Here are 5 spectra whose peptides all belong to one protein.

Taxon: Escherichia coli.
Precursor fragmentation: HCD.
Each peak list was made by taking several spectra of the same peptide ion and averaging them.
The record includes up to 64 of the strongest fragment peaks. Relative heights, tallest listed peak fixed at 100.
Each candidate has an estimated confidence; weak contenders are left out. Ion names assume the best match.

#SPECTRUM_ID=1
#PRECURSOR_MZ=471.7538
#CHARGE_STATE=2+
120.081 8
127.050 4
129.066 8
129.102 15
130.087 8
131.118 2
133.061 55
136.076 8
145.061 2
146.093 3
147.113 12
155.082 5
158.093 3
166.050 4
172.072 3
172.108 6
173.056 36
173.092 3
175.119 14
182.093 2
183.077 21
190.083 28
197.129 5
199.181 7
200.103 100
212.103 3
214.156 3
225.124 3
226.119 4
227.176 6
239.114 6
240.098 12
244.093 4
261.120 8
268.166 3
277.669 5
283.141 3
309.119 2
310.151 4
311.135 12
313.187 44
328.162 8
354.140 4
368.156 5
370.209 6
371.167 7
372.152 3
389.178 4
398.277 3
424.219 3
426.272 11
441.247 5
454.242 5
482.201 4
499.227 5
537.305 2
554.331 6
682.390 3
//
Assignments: 133.061 = y1 +N | 190.083 = y2 +G | 261.120 = y3 +A | 389.178 = y4 +Q | 200.103 = b2 +AQ | 313.187 = b3 +I | 426.272 = b4 +I | 554.331 = b5 +Q | 682.390 = b6 +Q | 172.072 = y2-H2O | 173.056 = y2-NH3 | 244.093 = y3-NH3 | 371.167 = y4-H2O | 372.152 = y4-NH3 | 182.093 = b2-H2O | 183.077 = b2-NH3 | 537.305 = b5-NH3 | 172.108 = a2 | 398.277 = a4 | 129.066 = internal-AG | 199.181 = internal-II-CO | 227.176 = internal-II | 328.162 = internal-QQA | 370.209 = internal-IQQ | 441.247 = internal-IQQA
Putative IDs:
1. AQIIQQAGN | secure

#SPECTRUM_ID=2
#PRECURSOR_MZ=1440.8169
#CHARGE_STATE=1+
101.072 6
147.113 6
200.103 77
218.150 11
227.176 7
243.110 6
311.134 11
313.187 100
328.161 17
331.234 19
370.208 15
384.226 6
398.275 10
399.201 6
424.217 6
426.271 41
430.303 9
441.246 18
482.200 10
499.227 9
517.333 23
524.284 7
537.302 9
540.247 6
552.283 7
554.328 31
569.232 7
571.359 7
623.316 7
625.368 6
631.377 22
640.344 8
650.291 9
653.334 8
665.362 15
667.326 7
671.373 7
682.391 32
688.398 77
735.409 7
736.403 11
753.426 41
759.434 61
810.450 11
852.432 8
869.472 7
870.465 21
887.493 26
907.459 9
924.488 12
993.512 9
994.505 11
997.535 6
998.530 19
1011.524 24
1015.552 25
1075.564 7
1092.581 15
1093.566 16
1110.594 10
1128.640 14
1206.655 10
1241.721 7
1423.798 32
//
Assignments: 147.113 = y1 +K | 218.150 = y2 +A | 331.234 = y3 +L | 430.303 = y4 +V | 517.333 = y5 +S | 631.377 = y6 +N | 688.398 = y7 +G | 759.434 = y8 +A | 887.493 = y9 +Q | 1015.552 = y10 +Q | 1128.640 = y11 +I | 1241.721 = y12 +I | 200.103 = b2 +AQ | 313.187 = b3 +I | 426.271 = b4 +I | 554.328 = b5 +Q | 682.391 = b6 +Q | 753.426 = b7 +A | 810.450 = b8 +G | 924.488 = b9 +N | 1011.524 = b10 +S | 1110.594 = b11 +V | 671.373 = y7-NH3 | 870.465 = y9-NH3 | 997.535 = y10-H2O | 998.530 = y10-NH3 | 735.409 = b7-H2O | 736.403 = b7-NH3 | 907.459 = b9-NH3 | 993.512 = b10-H2O | 1092.581 = b11-H2O | 1093.566 = b11-NH3 | 1206.655 = b12-NH3 | 398.275 = a4 | 1423.798 = precursor-NH3 | 227.176 = internal-II | 243.110 = internal-AGN | 328.161 = internal-QQA | 370.208 = internal-IQQ | 441.246 = internal-IQQA | 101.072 = imm Q | 994.505 = b10-H2O M+1
Putative IDs:
1. AQIIQQAGNSVLAK | secure

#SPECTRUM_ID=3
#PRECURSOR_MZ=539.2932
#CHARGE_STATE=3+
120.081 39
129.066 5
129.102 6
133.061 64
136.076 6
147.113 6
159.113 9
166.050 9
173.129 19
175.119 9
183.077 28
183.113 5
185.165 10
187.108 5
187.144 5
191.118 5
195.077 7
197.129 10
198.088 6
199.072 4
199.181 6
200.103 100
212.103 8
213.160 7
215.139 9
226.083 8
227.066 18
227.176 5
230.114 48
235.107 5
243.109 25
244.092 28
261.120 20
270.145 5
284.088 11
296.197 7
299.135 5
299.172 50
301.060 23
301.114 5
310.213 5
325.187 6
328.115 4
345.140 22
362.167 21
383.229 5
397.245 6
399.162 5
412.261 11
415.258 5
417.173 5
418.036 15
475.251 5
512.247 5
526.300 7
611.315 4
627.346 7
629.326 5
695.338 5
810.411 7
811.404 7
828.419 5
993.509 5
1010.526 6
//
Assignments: 133.061 = y1 +N | 261.120 = y2 +Q | 362.167 = y3 +T | 475.251 = y4 +I | 200.103 = b2 +AQ | 299.172 = b3 +V | 412.261 = b4 +I | 526.300 = b5 +N | 627.346 = b6 +T | 828.419 = b8 +NS | 243.109 = y2-H2O | 244.092 = y2-NH3 | 345.140 = y3-NH3 | 183.077 = b2-NH3 | 810.411 = b8-H2O | 811.404 = b8-NH3 | 1010.526 = b10-H2O | 185.165 = internal-VI-CO | 187.144 = internal-IT-CO | 197.129 = internal-IT-H2O | 199.181 = internal-LI-CO | 212.103 = internal-TQ-H2O | 213.160 = internal-VI | 215.139 = internal-IT | 227.176 = internal-LI | 230.114 = internal-TQ | 415.258 = internal-SLIT | 417.173 = internal-NTNS
Putative IDs:
1. AQVINTNSLSLITQN | secure

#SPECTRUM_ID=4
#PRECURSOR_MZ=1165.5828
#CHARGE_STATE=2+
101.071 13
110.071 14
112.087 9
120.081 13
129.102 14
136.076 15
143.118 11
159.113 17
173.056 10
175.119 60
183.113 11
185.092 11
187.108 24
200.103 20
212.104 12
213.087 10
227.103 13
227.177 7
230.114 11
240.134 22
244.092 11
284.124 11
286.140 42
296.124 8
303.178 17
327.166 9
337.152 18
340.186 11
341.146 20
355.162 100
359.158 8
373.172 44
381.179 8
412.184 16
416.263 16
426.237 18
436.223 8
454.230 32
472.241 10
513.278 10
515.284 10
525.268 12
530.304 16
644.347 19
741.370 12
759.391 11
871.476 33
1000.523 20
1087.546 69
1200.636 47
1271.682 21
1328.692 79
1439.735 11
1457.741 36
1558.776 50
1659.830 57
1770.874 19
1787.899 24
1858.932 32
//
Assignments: 175.119 = y1 +R | 303.178 = y2 +Q | 416.263 = y3 +L | 530.304 = y4 +N | 644.347 = y5 +N | 871.476 = y7 +IN | 1000.523 = y8 +E | 1087.546 = y9 +S | 1200.636 = y10 +L | 1271.682 = y11 +A | 1328.692 = y12 +G | 1457.741 = y13 +E | 1558.776 = y14 +T | 1659.830 = y15 +T | 1787.899 = y16 +Q | 1858.932 = y17 +A | 173.056 = b2 +DG | 286.140 = b3 +I | 373.172 = b4 +S | 472.241 = b5 +V | 513.278 = y4-NH3 | 741.370 = y6-NH3 | 1439.735 = y13-H2O | 1770.874 = y16-NH3 | 355.162 = b4-H2O | 454.230 = b5-H2O | 525.268 = b6-H2O | 159.113 = internal-SV-CO | 187.108 = internal-SV | 200.103 = internal-AQ | 212.104 = internal-QT-H2O | 230.114 = internal-QT | 359.158 = internal-TEGA | 101.071 = imm Q | 112.087 = imm R-NH3
Putative IDs:
1. DGISVAQTTEGALSEINNNLQR | secure

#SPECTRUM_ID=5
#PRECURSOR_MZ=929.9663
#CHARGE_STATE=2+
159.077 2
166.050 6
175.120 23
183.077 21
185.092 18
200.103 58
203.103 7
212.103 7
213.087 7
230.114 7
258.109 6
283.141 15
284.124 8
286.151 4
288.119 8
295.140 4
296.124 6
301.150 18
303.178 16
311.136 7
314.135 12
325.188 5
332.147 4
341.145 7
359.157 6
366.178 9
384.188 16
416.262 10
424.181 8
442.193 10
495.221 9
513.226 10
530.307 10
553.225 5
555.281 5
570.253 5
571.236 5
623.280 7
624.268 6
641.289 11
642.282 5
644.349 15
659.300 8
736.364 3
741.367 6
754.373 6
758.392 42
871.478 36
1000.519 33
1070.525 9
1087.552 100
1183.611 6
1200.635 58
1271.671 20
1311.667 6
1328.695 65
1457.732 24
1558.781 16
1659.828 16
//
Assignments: 175.120 = y1 +R | 303.178 = y2 +Q | 416.262 = y3 +L | 530.307 = y4 +N | 644.349 = y5 +N | 758.392 = y6 +N | 871.478 = y7 +I | 1000.519 = y8 +E | 1087.552 = y9 +S | 1200.635 = y10 +L | 1271.671 = y11 +A | 1328.695 = y12 +G | 1457.732 = y13 +E | 1558.781 = y14 +T | 1659.828 = y15 +T | 200.103 = b2 +AQ | 301.150 = b3 +T | 659.300 = b7 | 286.151 = y2-NH3 | 741.367 = y6-NH3 | 1070.525 = y9-NH3 | 1183.611 = y10-NH3 | 183.077 = b2-NH3 | 283.141 = b3-H2O | 284.124 = b3-NH3 | 384.188 = b4-H2O | 513.226 = b5-H2O | 570.253 = b6-H2O | 571.236 = b6-NH3 | 641.289 = b7-H2O | 754.373 = b8-H2O | 185.092 = internal-TT-H2O | 203.103 = internal-TT | 212.103 = internal-QT-H2O | 230.114 = internal-QT | 258.109 = internal-EGA | 288.119 = internal-TEG | 314.135 = internal-TTE-H2O | 332.147 = internal-TTE | 359.157 = internal-TEGA | 642.282 = b7-H2O M+1
Putative IDs:
1. AQTTEGALSEINNNLQR | secure

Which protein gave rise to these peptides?
Flagellin (fliC, P04949).

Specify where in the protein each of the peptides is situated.
AQVINTNSLSLITQN (2-16), DGISVAQTTEGALSEINNNLQR (70-91), AQTTEGALSEINNNLQR (75-91), AQIIQQAGN (471-479), AQIIQQAGNSVLAK (471-484).

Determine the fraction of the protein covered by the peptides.
covered=51; length=498 residues; coverage=10%